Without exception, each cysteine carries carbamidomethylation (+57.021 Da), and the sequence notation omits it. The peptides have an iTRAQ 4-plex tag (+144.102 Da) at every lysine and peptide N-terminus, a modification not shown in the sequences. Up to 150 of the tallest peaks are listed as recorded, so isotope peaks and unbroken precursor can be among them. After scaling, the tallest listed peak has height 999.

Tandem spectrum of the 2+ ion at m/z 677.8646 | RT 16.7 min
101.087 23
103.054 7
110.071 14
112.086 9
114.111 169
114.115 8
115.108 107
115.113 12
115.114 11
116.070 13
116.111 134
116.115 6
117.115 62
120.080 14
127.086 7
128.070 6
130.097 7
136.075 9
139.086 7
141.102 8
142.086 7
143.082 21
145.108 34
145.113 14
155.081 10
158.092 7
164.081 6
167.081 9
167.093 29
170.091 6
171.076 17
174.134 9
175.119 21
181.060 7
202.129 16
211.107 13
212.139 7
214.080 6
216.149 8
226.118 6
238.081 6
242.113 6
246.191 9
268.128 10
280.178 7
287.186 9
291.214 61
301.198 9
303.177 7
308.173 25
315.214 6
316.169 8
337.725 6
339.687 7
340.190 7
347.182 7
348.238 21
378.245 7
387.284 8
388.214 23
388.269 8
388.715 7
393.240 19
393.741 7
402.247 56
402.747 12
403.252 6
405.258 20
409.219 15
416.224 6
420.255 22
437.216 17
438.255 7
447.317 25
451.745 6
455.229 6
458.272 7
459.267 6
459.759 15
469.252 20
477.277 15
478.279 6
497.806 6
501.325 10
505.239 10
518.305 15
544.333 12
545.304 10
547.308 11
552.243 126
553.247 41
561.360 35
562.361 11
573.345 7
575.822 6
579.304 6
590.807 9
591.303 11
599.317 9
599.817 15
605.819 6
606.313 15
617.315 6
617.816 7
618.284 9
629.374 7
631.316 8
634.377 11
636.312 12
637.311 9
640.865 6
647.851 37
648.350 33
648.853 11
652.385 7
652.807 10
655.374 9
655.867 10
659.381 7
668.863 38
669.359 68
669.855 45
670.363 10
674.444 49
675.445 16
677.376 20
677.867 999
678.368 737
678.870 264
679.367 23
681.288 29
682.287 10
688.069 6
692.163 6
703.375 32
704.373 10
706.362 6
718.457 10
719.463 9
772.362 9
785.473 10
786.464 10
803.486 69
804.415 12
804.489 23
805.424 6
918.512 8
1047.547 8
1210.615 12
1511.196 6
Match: YEDEINKR
How sure: firm
Calculated mass: 1353.7132 Da | Precursor mass error: +1.1 ppm | Share of listed intensity explained: 73% | Bond coverage: 7 of 7 | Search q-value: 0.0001 | Observed mass: 1353.715 Da
Annotated peaks: parent^2+ 677.87; parent^2+ M+1 678.37; parent^2+ M+2 678.87; tag reporter 114.11; tag reporter 116.11; b3 552.24; tag reporter 115.11; y5 803.49; tag reporter 117.12; y5^2+ 402.25; y4 674.44; b3 M+1 553.25; parent-H2O^2+ 668.86; y3 561.36; cleaved tag 145.11; b4 681.29; y2 447.32; b1 308.17; y5 M+1 804.49; parent^2+ M+3 679.37; y1 175.12; y5-H2O^2+ 393.24; b2 437.22; y4 M+1 675.45; a2 409.22; y6^2+ 459.76; y3-NH3 544.33; y5^2+ M+1 402.75; tag reporter 115.11; tag reporter 115.11; b7^2+ M+1 591.30; y3 M+1 562.36; b4 M+1 682.29; y5-NH3 786.46; y5-H2O 785.47; imm(R-NH3) 112.09; b7^2+ 590.81; imm(Y) 136.08; y7 1047.55; tag reporter 114.12; y6 918.51; y5-H2O^2+ M+1 393.74; a1 280.18; y1-NH3 158.09; int. EINK 629.37; y5^2+ M+2 403.25; y4^2+ 337.73; tag reporter 116.12

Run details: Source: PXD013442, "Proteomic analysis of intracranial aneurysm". Biological source: Homo sapiens. Experimental condition: material: brain vessel tissue; groups in itraq mix: control and three intracranial aneurysm subgroups (pooled). Proteins were cut into peptides with trypsin. Data were collected with HCD fragmentation on LTQ Orbitrap.